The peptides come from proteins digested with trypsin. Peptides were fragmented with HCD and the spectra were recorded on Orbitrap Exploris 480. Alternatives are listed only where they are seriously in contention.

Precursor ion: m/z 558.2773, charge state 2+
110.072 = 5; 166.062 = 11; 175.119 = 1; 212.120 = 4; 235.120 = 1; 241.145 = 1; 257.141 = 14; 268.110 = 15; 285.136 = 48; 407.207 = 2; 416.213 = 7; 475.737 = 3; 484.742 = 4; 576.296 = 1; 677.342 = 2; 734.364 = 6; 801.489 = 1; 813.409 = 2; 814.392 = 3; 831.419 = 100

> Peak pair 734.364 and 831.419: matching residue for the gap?
A residue mass of 97.053, that of proline (P), matches the observed gap of 97.055.

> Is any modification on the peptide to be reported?
No reportable modification.

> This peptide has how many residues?
It contains 11 residues.

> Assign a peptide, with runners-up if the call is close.
FHPGTGVGMGR (99%)

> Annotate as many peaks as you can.
ion	m/z
immonium H	110.072
y1	175.119
HP internal	235.120
a2	257.141
b2	285.136
y9-18^2	407.207
y9^2	416.213
y10-18^2	475.737
y10^2	484.742
y6	576.296
y7	677.342
y8	734.364
y9-18	813.409
y9-17	814.392
y9	831.419

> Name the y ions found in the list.
y1, y6, y7, y8, y9 and y10.